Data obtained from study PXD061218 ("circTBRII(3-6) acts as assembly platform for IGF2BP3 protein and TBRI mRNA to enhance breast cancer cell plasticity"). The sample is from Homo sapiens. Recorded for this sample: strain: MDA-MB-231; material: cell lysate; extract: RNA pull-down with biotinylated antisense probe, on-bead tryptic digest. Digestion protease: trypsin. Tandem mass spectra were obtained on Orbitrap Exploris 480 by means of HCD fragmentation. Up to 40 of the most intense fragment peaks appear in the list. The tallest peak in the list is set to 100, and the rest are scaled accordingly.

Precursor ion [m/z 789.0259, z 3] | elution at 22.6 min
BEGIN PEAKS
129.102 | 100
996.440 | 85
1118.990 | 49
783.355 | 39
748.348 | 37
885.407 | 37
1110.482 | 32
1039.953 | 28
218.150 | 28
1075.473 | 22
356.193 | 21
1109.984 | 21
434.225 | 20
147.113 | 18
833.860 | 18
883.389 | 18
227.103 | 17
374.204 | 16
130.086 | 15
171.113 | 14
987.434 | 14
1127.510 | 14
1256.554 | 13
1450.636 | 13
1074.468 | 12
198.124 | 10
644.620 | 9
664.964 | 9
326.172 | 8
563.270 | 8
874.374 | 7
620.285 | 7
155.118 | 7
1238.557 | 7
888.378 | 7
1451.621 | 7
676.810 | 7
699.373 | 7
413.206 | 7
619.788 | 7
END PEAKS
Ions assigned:
y1	147.11
y2	218.15
y4	434.23
y5	563.27
y7	748.35
y8	885.41
y10	1127.51
y11	1256.55
y13	1450.64
y15^2	833.86
y16^2	883.39
y18^2	996.44
y19^2	1039.95
y20^2	1075.47
y21^2	1118.99
b4	374.20
b7	699.37
b12	1238.56
b12^2	619.79
b13^2	676.81
b20^2	1074.47
b21^2	1109.98
y1-18	129.10
y1-17	130.09
y10-17	1110.48
y18-18^2	987.43
b2-18	198.12
b4-18	356.19
p-17^3	783.36
internal-PE	227.10
internal-PEV	326.17
internal-SPEV	413.21
b12^2+i	620.29
Call: KSASPEVSEGHENQHGQESEAK
Certainty: 0.99
Mods: none
Molecular formula: C95H149N31O40
Calculated mass: 2364.0578 Da
Precursor error: -0.8 ppm
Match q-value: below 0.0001
Protein's organism: Homo sapiens
Observed mass: 2364.056 Da
Residues whose order the peaks leave open: P5-E6, S8-E9, G10-H11, G16-Q17, S19-E20